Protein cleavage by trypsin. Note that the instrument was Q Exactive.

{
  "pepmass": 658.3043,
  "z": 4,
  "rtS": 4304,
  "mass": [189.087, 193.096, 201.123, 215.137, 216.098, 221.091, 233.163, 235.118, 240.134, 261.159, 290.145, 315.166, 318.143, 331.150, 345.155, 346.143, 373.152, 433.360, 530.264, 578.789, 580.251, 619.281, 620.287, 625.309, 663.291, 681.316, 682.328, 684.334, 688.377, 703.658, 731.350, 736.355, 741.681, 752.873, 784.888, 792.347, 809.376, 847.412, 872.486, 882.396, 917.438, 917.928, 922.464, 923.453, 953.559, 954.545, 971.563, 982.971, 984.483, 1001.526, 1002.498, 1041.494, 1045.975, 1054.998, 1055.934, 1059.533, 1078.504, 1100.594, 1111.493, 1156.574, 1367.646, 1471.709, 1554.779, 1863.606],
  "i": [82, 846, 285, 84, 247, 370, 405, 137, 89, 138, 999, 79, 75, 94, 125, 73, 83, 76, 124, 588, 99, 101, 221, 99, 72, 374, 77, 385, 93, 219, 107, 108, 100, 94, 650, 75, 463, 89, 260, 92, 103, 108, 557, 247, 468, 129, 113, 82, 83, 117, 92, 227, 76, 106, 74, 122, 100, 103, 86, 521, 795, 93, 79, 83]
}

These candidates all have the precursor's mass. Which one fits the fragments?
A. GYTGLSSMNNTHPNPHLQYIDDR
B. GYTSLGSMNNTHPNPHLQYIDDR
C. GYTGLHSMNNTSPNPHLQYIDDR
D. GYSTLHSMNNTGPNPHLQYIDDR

B, namely GYTSLGSMNNTHPNPHLQYIDDR. In terms of matched b and y ions, the counts are 14 for A, 16 for B, 11 for C and 13 for D.

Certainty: 99%
Fragment assignments: {"y2": 290.145, "a2": 193.096, "y11": 1367.646, "y9(2+)": 578.789, "y7": 922.464, "y9": 1156.574, "y6": 809.376, "y11(2+)": 684.334, "y5": 681.316, "b2": 221.091, "internal SL": 201.123, "internal NT": 216.098, "y8-18": 1041.494, "y18(3+)": 703.658, "internal HP": 235.118, "y8(2+)": 530.264, "y8": 1059.533, "y18(2+)": 1054.998, "y15(2+)": 917.438, "y12(2+)": 752.873, "y16(2+)": 982.971, "internal TS": 189.087, "y18-18(2+)": 1045.975, "y6-17": 792.347}